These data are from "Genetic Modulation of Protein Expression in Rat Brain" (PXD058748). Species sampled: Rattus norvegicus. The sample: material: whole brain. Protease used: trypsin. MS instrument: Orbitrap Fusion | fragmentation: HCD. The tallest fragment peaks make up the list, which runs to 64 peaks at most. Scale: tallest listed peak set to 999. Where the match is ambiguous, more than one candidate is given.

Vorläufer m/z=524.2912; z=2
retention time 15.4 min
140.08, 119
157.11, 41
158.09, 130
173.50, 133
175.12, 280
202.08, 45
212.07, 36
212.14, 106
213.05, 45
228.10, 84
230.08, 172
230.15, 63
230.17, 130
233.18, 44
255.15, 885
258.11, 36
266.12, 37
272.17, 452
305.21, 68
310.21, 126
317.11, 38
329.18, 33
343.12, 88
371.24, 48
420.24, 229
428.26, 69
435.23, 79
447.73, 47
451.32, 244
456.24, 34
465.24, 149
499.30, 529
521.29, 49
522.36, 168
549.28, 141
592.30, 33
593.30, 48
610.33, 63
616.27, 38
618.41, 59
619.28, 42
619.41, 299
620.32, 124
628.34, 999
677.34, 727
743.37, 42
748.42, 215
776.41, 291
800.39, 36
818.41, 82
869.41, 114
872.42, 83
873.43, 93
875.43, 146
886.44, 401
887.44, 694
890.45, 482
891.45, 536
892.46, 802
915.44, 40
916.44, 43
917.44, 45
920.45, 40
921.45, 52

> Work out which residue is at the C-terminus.
Arginine (R).

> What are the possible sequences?
(+304.21)-DEAGVPR, probability 99%

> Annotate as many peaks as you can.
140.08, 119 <?>
157.11, 41 <y1-H2O>
158.09, 130 <y1-NH3>
173.50, 133 <?>
175.12, 280 <y1>
202.08, 45 <?>
212.07, 36 <?>
212.14, 106 <?>
213.05, 45 <?>
228.10, 84 <?>
230.08, 172 <?>
230.15, 63 <?>
230.17, 130 <?>
233.18, 44 <?>
255.15, 885 <y2-NH3>
258.11, 36 <internal-EAG>
266.12, 37 <?>
272.17, 452 <y2>
305.21, 68 <intact tag>
310.21, 126 <?>
317.11, 38 <?>
329.18, 33 <?>
343.12, 88 <?>
371.24, 48 <y3>
420.24, 229 <b1>
428.26, 69 <y4>
435.23, 79 <?>
447.73, 47 <?>
451.32, 244 <?>
456.24, 34 <?>
465.24, 149 <?>
499.30, 529 <y5>
521.29, 49 <a2>
522.36, 168 <?>
549.28, 141 <b2>
592.30, 33 <?>
593.30, 48 <?>
610.33, 63 <y6-H2O>
616.27, 38 <?>
618.41, 59 <?>
619.28, 42 <?>
619.41, 299 <?>
620.32, 124 <b3>
628.34, 999 <y6>
677.34, 727 <b4>
743.37, 42 <?>
748.42, 215 <a5>
776.41, 291 <b5>
800.39, 36 <?>
818.41, 82 <?>
869.41, 114 <?>
872.42, 83 <?>
873.43, 93 <?>
875.43, 146 <?>
886.44, 401 <?>
887.44, 694 <?>
890.45, 482 <?>
891.45, 536 <?>
892.46, 802 <?>
915.44, 40 <?>
916.44, 43 <?>
917.44, 45 <?>
920.45, 40 <?>
921.45, 52 <?>

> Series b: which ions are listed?
b1, b2, b3, b4 and b5.

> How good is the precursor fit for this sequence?
Theoretical m/z = 524.2913, thus error = -0.3 ppm.

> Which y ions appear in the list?
y1, y2, y3, y4, y5 and y6.

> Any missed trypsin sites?
Missed cleavages: none.